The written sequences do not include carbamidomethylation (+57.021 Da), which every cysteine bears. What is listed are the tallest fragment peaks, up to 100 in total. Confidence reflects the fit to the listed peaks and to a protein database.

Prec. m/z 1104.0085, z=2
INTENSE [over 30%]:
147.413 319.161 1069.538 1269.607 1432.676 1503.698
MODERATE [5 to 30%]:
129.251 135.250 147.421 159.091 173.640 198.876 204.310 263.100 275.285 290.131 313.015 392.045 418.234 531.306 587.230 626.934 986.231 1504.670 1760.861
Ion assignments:
159.091: Imm-W
290.131: a2
319.161: y3
418.234: y4
531.306: y5
587.230: b5-H2O
1069.538: y10
1269.607: y12
1432.676: y13
1503.698: y14
1760.861: y17
Top hit: WMEGTVAYAESHDQALVGDK
Conf.: 0.90
PTMs: none; Matched intensity: 60%; Bond coverage: 8 of 19; Measured neutral mass: 2206.002 Da; Order not fixed by the main ion series: W1-E3, G4-V6, A9-E10, S11-A15, G18-K20

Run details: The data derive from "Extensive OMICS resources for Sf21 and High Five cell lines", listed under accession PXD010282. Species listed for the study: Spodoptera frugiperda and Trichoplusia ni. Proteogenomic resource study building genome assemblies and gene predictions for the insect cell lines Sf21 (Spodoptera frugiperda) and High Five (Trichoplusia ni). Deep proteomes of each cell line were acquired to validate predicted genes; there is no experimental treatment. The sample: strain: High Five; material: cells; extract: tryptic peptides, high pH reversed-phase prefractionated; method: MaxQuant Andromeda peak list, HCD FTMS. The proteins were cleaved with trypsin. Fragment m/z values are singly charged equivalents where a charge could be assigned, and as recorded otherwise.